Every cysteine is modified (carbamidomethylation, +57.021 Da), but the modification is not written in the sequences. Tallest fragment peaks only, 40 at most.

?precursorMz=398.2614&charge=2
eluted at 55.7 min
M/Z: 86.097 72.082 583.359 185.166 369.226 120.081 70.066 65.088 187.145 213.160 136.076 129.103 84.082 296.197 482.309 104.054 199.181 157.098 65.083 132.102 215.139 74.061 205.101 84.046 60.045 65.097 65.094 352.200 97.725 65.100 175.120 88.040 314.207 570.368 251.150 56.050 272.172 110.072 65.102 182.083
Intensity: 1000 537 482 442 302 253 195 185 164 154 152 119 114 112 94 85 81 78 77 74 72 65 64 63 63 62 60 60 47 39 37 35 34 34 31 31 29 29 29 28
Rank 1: VLTIPPR (high)
Chemical formula: C37H66N10O9
Matched intensity: 67%
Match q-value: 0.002
Specificity: one end was not made by the enzyme
Order taken from the database: V1-L2
Annotated peaks: 70.07 = imm. P; 72.08 = imm. V; 74.06 = imm. T; 86.10 = imm. L/I; 175.12 = y1; 185.17 = a2; 187.15 = internal LT-CO; 213.16 = b2; 215.14 = internal LT; 272.17 = y2; 296.20 = b3-H2O; 314.21 = b3; 352.20 = y3-NH3; 369.23 = y3; 482.31 = y4; 583.36 = y5

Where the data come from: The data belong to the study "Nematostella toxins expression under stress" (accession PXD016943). Organism(s): Nematostella vectensis. Cleavage enzyme: trypsin. Acquisition details: instrument Q Exactive, fragmentation HCD.